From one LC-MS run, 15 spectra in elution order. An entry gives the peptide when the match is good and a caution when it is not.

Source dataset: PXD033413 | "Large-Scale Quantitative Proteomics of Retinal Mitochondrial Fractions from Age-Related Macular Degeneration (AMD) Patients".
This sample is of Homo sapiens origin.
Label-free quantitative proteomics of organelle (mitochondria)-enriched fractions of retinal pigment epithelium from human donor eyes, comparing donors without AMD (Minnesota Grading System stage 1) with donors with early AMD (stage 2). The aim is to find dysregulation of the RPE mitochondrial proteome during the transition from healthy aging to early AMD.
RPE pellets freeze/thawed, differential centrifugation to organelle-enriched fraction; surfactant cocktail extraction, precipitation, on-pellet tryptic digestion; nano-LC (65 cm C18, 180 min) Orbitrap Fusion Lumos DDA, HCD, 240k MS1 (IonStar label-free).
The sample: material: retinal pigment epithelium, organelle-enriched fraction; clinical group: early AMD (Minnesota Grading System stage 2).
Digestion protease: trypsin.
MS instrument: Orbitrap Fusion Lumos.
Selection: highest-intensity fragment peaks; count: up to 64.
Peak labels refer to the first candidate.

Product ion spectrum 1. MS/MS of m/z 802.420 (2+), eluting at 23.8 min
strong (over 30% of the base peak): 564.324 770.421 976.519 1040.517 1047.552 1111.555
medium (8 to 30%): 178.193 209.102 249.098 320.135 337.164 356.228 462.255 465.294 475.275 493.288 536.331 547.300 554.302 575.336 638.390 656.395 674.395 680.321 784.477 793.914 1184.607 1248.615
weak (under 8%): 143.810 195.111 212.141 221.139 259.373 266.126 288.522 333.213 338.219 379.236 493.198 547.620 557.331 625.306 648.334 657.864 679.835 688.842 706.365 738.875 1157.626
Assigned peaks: 554.30 is y5; 1040.52 is y9; 1111.56 is y10 +A; 1248.62 is y11 +H; 688.84 is y12^2 +Q; 356.23 is b3 +KVQ; 493.29 is b4 +H; 564.32 is b5 +A; 976.52 is y9-CH4SO; 1047.55 is y10-CH4SO; 1184.61 is y11-CH4SO; 679.84 is y12-H2O^2; 680.32 is y12-NH3^2; 338.22 is b3-H2O; 475.28 is b4-H2O; 547.30 is b5-NH3; 706.37 is b13-H2O^2; 465.29 is a4; 536.33 is a5; 770.42 is parent-CH4SO^2; 793.91 is parent-NH3^2; 209.10 is int(HA); 266.13 is int(QH)
Interpretation: KVQHAPLEM(ox)GPQPR [very likely]

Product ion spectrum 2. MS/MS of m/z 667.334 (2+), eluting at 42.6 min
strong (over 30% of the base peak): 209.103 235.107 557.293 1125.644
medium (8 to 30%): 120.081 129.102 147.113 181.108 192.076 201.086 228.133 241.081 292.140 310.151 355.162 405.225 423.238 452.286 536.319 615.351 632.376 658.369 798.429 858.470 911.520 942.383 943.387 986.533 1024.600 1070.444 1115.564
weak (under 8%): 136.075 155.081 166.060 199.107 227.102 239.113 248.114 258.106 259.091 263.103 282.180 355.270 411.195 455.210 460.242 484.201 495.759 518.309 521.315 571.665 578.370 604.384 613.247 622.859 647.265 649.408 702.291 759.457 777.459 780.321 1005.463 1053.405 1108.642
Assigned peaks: 702.29 is y6; 355.27 is b3 +KIL; 632.38 is b5 +NY; 858.47 is b7 +PE; 986.53 is b8 +Q; 1115.56 is b9 +E; 201.09 is y2-H2O; 452.29 is b4-NH3; 615.35 is b5-NH3; 604.38 is a5; 136.08 is imm Y
Interpretation: KILNYPEQEEA [near certain]
Probable co-eluting peptide: AHTLILQPPSEK/2 at m/z 667.38, with 147.11 is y1; 209.10 is b2; 310.15 is b3; 460.24 is y4; 536.32 is b5; 557.29 is y5; 777.46 is b7; 798.43 is y7; 911.52 is y8; 1024.60 is y9; 1125.64 is y10

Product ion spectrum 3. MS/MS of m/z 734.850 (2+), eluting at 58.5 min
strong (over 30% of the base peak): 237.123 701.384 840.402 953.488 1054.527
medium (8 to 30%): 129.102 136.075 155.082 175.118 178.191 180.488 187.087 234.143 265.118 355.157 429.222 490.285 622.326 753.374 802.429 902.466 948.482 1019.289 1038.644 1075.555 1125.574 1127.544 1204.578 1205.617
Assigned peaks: 234.14 is y2 +SK; 701.38 is y6; 802.43 is y7 +T; 1075.56 is y9 +SW; 1204.58 is y10 +E; 265.12 is b2 +TY; 129.10 is y1-H2O; 237.12 is a2; 136.08 is imm Y
Interpretation: TYESWTPEQISK [very likely]

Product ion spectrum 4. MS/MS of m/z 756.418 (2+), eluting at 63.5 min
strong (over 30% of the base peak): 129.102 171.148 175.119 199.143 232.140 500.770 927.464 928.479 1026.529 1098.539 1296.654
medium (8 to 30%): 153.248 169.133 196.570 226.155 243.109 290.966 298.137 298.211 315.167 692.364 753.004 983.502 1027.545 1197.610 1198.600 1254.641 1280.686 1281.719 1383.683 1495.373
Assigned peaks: 175.12 is y1 +R; 232.14 is y2 +G; 500.77 is y8^2; 199.14 is b2 +VV; 298.21 is b3 +V; 1280.69 is b11; 983.50 is y8-NH3; 1098.54 is y9-NH3; 1197.61 is y10-NH3; 1296.65 is y11-NH3; 171.15 is a2
Interpretation: VVVVDSRPWLEGR [very likely]

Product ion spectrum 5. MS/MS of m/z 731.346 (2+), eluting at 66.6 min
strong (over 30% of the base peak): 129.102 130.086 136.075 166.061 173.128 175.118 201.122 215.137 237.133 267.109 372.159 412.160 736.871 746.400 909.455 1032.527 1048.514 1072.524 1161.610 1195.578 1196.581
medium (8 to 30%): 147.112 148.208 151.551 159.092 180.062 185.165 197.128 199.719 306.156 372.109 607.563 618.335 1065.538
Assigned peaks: 175.12 is y1 +R; 306.16 is y2 +M; 618.34 is y5 +QAL; 746.40 is y6 +Q; 909.46 is y7 +Y; 1072.52 is y8 +Y; 372.16 is b3-H2O; 215.14 is a2; 136.08 is imm Y
Interpretation: EIM(ox)YYQQALMR [near certain]

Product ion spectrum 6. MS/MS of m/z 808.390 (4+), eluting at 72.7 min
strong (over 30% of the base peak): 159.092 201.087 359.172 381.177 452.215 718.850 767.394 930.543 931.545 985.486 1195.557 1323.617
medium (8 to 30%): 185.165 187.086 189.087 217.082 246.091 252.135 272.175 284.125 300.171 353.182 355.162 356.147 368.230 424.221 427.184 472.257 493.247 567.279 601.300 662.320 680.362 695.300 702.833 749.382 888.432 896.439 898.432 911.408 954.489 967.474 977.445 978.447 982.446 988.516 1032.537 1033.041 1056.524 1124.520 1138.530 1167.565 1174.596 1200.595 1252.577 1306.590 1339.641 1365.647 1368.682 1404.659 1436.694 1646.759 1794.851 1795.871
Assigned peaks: 888.43 is y8; 985.49 is y9 +P; 493.25 is y9^2; 1056.52 is y10 +A; 1339.64 is y13 +PGE; 1436.69 is y14 +P; 718.85 is y14^2; 359.17 is b3 +TAW; 472.26 is b4 +L; 1200.60 is b11; 1368.68 is b13 +PA; 1794.85 is b17; 201.09 is y2-H2O; 967.47 is y9-H2O; 1167.57 is y11-H2O; 252.14 is int(PPG); 284.13 is int(PGE); 355.16 is int(PGEA); 356.15 is int(PEE); 381.18 is int(PPGE); 427.18 is int(APEE); 452.22 is int(PPGEA); 567.28 is int(PPKED); 680.36 is int(PPKEDL); 159.09 is imm W
Interpretation: TAWLQGGVAC(cam)RPAPEEAPPGEAPPKEDLSEA [very likely]

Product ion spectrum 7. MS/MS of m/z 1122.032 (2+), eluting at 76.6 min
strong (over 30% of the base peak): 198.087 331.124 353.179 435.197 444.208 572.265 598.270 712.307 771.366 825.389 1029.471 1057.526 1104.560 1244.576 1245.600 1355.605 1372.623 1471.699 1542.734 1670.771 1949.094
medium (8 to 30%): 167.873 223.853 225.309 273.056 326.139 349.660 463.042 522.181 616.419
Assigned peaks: 435.20 is y3 +C(cam)QK; 598.27 is y4 +Y; 712.31 is y5 +N; 825.39 is y6 +I; 1029.47 is y8 +GF; 1244.58 is y10 +SQ; 1372.62 is y11 +Q; 1471.70 is y12 +V; 1542.73 is y13 +A; 1670.77 is y14 +Q; 331.12 is b3 +SDQ; 444.21 is b4 +L; 572.27 is b5 +Q; 771.37 is b7 +QA; 1355.61 is y11-NH3
Interpretation: SDQLQQAVQSQGFINYC(cam)QK as its M+1 isotope [very likely]

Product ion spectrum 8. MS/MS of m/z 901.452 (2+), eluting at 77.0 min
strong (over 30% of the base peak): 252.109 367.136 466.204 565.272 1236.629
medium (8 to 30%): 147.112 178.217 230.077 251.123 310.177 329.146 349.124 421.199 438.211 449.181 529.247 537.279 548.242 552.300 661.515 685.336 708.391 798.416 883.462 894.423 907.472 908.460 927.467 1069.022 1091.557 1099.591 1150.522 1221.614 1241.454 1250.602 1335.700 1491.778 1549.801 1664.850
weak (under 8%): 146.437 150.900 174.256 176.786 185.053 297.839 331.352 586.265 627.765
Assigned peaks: no assignments
Interpretation: unidentified
Several fragments fit a peptide of similar m/z: HNDVVPTMAQGVLEYK/2 at m/z 900.95, with 147.11 is y1; 252.11 is b2; 310.18 is y2; 367.14 is b3; 466.20 is b4; 552.30 is y4; 565.27 is b5; 708.39 is y6; 1236.63 is y11; 1335.70 is y12; 1549.80 is y14

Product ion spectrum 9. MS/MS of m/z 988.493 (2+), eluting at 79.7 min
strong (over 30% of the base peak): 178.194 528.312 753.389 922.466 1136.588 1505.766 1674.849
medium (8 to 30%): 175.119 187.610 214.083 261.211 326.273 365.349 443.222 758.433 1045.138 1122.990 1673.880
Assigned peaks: 175.12 is y1 +R; 922.47 is y9; 1136.59 is y11 +TI; 1505.77 is y16; 753.39 is y16^2; 1673.88 is y18 +PA; 214.08 is b3-H2O
Interpretation: SSGAPAPGSGATIFALSSGQGR [toss-up]

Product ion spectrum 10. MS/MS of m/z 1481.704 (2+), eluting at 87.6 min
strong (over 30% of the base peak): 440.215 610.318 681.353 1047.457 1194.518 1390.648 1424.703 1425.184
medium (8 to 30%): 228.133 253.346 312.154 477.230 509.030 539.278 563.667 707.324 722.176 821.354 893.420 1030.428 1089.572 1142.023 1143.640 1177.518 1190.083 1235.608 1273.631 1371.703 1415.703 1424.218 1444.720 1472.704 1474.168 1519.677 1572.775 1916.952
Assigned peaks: 477.23 is y4; 707.32 is y6 +TE; 821.35 is y7 +N; 1047.46 is y9 +PE; 1194.52 is y10 +F; 1390.65 is y12 +PV; 1519.68 is y13 +E; 1424.22 is y27^2; 312.15 is b3 +DPV; 440.22 is b4 +Q; 539.28 is b5 +V; 610.32 is b6 +A; 681.35 is b7 +A; 1273.63 is b13; 1572.78 is b16 +GIE; 1030.43 is y9-NH3; 1177.52 is y10-NH3; 1415.70 is y27-NH3^2; 1472.70 is parent-H2O^2; 228.13 is int(VQ)
Interpretation: DPVQVAAPSDHGVGIEPVFPENTENSEK [near certain]

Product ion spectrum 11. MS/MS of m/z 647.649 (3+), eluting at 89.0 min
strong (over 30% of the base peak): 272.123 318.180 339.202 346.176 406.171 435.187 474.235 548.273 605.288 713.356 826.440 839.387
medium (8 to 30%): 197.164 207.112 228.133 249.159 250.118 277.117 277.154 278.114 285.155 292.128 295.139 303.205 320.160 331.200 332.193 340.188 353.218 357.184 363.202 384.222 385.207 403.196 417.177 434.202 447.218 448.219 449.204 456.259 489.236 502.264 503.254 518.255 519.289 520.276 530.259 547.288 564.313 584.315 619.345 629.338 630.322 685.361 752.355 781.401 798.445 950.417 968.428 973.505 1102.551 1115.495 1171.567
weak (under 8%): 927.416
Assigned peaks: 332.19 is y3 +GQK; 447.22 is y4 +D; 518.26 is y5 +A; 605.29 is y6 +S; 752.36 is y7 +F; 839.39 is y8 +S; 968.43 is y9 +E; 1115.50 is y10 +F; 357.18 is b3 +RAE; 456.26 is b4 +V; 584.32 is b5 +Q; 713.36 is b6 +E; 826.44 is b7 +L; 973.51 is b8 +F; 1102.55 is b9 +E; 950.42 is y9-H2O; 1171.57 is b10-H2O; 685.36 is a6; 798.45 is a7
Interpretation: RAEVQELFESFSADGQK [near certain]

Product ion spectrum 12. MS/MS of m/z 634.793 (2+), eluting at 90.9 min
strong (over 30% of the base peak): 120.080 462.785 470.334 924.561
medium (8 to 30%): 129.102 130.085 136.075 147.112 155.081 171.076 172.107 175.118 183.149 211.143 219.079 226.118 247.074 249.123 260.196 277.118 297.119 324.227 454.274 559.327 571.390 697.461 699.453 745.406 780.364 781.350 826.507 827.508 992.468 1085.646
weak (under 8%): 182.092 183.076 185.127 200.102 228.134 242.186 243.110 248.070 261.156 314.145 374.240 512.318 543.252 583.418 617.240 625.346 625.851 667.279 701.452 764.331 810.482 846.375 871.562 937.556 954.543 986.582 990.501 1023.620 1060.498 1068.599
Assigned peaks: 147.11 is y1 +K; 559.33 is y5; 745.41 is y6 +W; 992.47 is y8 +SC(cam); 277.12 is b2 +FE; 129.10 is y1-H2O; 130.09 is y1-NH3; 249.12 is a2; 120.08 is imm F
Interpretation: FESC(cam)WPALMK [very likely]

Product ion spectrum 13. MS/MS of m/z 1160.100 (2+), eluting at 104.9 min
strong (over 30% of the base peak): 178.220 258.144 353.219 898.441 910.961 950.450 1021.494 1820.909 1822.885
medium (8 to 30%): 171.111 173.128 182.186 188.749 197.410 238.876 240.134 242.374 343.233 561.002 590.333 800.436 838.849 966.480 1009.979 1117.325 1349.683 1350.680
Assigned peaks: 590.33 is y4; 950.45 is y8; 1021.49 is y9 +A; 1349.68 is y12 +TNI; 1820.91 is y17; 910.96 is y17^2; 171.11 is b2 +VA; 258.14 is b3 +S; 966.48 is y18-NH3^2; 240.13 is b3-H2O; 353.22 is b4-H2O; 1350.68 is y12+i
Interpretation: VASIQPGGFLTNIAGTSDKWEK [very likely]

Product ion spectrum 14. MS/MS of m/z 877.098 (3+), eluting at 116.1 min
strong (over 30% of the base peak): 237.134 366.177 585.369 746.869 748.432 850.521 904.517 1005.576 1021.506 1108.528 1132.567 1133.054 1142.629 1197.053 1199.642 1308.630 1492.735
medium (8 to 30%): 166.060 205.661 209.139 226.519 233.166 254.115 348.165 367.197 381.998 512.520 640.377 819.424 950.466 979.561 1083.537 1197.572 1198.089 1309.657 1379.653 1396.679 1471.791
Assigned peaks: 585.37 is y5; 748.43 is y6 +Y; 904.52 is y8 +GV; 1005.58 is y9 +T; 1142.63 is y10 +H; 1471.79 is y13 +DTI; 1132.57 is y19^2; 237.13 is b2 +VH; 366.18 is b3 +E; 348.17 is b3-H2O; 209.14 is a2
Interpretation: VHEVAEFWC(cam)DTIHTGVYPILSR [very likely]

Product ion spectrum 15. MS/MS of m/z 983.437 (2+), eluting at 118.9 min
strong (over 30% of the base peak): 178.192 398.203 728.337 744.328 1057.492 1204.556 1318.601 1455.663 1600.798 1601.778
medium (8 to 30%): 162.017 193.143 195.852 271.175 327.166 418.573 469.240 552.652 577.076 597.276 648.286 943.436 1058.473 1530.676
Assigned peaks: 597.28 is y5; 943.44 is y8 +QAF; 1057.49 is y9 +N; 1204.56 is y10 +F; 1318.60 is y11 +N; 1455.66 is y12 +H; 728.34 is y12^2; 648.29 is b5
Interpretation: EFSFHNFNQAFGFMSR [very likely]